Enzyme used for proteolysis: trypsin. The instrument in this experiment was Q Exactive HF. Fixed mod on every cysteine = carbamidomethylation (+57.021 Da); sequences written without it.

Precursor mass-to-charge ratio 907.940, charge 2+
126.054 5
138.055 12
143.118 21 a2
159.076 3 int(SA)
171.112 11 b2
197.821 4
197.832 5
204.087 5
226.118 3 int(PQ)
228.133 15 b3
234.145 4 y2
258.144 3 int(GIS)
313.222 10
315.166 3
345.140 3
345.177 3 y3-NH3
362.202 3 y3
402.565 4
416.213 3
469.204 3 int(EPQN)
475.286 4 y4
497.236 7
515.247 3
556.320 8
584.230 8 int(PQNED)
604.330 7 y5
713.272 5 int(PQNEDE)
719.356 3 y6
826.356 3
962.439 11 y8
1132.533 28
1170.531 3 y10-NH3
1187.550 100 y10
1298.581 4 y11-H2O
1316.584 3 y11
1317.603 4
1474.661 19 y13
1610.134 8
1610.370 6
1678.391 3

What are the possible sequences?
GIGISAEPQNEDEIQSK (confident)